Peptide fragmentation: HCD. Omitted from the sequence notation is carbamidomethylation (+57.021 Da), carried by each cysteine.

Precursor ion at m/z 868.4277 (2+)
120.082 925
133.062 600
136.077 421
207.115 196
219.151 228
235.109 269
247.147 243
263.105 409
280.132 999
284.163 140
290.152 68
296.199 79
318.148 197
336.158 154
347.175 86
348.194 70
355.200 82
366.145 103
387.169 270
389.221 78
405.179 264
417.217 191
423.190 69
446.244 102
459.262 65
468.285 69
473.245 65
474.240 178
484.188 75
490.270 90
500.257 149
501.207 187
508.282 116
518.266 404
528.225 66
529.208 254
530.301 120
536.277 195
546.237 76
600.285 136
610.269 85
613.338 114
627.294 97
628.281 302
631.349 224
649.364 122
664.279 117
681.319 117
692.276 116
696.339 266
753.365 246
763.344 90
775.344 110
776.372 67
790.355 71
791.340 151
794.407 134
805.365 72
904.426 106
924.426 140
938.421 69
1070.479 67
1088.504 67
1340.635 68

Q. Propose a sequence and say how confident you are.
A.
  AYTSILYGNGPGYVFN	99%

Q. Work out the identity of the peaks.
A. 133.06: y1+, 280.13: y2+, 696.34: y6+, 753.37: y7+, 924.43: y9+, 235.11: b2+, 336.16: b3+, 423.19: b4+, 536.28: b5+, 649.36: b6+, 263.11: y2-NH3+, 1070.48: y10-NH3+, 318.15: b3-H2O+, 405.18: b4-H2O+, 518.27: b5-H2O+, 631.35: b6-H2O+, 794.41: b7-H2O+, 1340.64: b13-NH3+, 207.12: a2+, 508.28: a5+, 219.15: int VF-CO, 247.15: int VF, 417.22: int PGYV, 120.08: Imm-F, 136.08: Imm-Y

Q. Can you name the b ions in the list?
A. b2, b3, b4, b5 and b6.

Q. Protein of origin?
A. Intestinal-type alkaline phosphatase (ALPI, P09923), residues 406 to 421.

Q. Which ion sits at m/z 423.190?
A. At m/z 423.190 the ion is b4+, which denotes the first 4 residues (AYTS), charge 1+.